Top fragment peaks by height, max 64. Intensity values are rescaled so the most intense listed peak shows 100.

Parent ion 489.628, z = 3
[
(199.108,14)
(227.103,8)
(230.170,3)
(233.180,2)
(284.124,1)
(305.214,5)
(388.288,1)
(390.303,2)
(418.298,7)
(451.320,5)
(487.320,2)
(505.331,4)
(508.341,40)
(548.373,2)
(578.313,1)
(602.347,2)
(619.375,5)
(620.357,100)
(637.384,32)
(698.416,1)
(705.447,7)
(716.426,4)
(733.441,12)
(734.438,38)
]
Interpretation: [+304.2071]-LSDIPEGK[+304.2071] (prob. 99%)
PTMs: a TMTpro tag on the N-terminus and a TMTpro tag on K8 | Elemental formula: C53[13C]14H113N11[15N]4O20 | Monoisotopic mass: 1465.8637 Da | Explained intensity: 96% | Source protein: Cytochrome b-c1 complex subunit Rieske, mitochondrial (Uqcrfs1, P20788) | Organism: Rattus norvegicus
Peak annotations: b3 620.36 | y2 508.34 | y4 734.44 | y3 637.38 | internal PE-CO 199.11 | b4 733.44 | internal PE 227.10 | b1 418.30 | a4 705.45 | y3-H2O 619.38 | y1 451.32 | intact tag 305.21 | b2 505.33 | y4-H2O 716.43 | b3-H2O 602.35 | b2-H2O 487.32 | a1 390.30 | internal PEG 284.12

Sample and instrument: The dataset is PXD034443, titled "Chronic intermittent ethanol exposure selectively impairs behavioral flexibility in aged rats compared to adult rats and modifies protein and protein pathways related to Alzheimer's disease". This sample is of Rattus norvegicus origin. Recorded for this sample: material: hippocampus; time: aged (70 weeks old at start); tmt mix: ethanol gavage and water gavage rats; fraction: 1. Digestion was done with trypsin. The experiment used Q Exactive HF as its mass spectrometer.